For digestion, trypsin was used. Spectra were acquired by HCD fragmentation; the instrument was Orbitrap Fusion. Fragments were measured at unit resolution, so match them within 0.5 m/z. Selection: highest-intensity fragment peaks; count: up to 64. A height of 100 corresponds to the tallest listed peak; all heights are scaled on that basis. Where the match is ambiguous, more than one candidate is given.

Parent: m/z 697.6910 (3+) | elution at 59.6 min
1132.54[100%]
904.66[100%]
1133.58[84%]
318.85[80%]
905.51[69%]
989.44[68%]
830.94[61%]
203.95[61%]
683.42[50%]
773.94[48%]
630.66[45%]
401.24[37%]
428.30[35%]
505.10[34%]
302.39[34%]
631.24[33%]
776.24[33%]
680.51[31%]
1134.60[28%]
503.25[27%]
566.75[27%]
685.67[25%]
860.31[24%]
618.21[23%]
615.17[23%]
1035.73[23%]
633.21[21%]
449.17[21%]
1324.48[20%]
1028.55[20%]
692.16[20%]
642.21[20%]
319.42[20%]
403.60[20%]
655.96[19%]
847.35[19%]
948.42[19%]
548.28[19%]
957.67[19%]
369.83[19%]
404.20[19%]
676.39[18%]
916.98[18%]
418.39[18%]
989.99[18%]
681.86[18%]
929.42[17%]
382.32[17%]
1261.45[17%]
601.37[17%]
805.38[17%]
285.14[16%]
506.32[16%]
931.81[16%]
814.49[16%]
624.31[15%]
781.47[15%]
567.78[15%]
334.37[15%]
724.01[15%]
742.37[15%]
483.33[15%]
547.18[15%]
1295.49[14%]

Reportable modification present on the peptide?
None to report.

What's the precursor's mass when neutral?
In daltons, 2090.051, from (m/z − 1.00728) × 3.

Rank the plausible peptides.
LGIFDADVKPSGDSALSVDGK (almost certain)

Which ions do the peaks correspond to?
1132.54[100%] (y12+)
904.66[100%] (y18++)
1133.58[84%] (y12+ 13C)
318.85[80%] (y3+)
905.51[69%] (n/a)
989.44[68%] (y20++)
830.94[61%] (y17++)
203.95[61%] (y2+)
683.42[50%] (n/a)
773.94[48%] (n/a)
630.66[45%] (y13++)
401.24[37%] (n/a)
428.30[35%] (n/a)
505.10[34%] (y5+)
302.39[34%] (n/a)
631.24[33%] (n/a)
776.24[33%] (y8+)
680.51[31%] (y14++)
1134.60[28%] (n/a)
503.25[27%] (n/a)
566.75[27%] (y12++)
685.67[25%] (n/a)
860.31[24%] (n/a)
618.21[23%] (y6+)
615.17[23%] (n/a)
1035.73[23%] (n/a)
633.21[21%] (n/a)
449.17[21%] (n/a)
1324.48[20%] (n/a)
1028.55[20%] (n/a)
692.16[20%] (n/a)
642.21[20%] (n/a)
319.42[20%] (n/a)
403.60[20%] (n/a)
655.96[19%] (n/a)
847.35[19%] (n/a)
948.42[19%] (y10+)
548.28[19%] (n/a)
957.67[19%] (n/a)
369.83[19%] (n/a)
404.20[19%] (n/a)
676.39[18%] (n/a)
916.98[18%] (n/a)
418.39[18%] (n/a)
989.99[18%] (n/a)
681.86[18%] (n/a)
929.42[17%] (n/a)
382.32[17%] (n/a)
1261.45[17%] (n/a)
601.37[17%] (n/a)
805.38[17%] (n/a)
285.14[16%] (n/a)
506.32[16%] (n/a)
931.81[16%] (n/a)
814.49[16%] (n/a)
624.31[15%] (n/a)
781.47[15%] (n/a)
567.78[15%] (n/a)
334.37[15%] (n/a)
724.01[15%] (n/a)
742.37[15%] (n/a)
483.33[15%] (n/a)
547.18[15%] (n/a)
1295.49[14%] (n/a)

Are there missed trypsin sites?
No, none.

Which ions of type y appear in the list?
y2, y3, y5, y6, y8, y10, y12, y13, y14, y17, y18 and y20.

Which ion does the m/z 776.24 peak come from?
m/z: 776.24 | Ion: y8+ | Description: the last 8 residues (SALSVDGK), charge 1+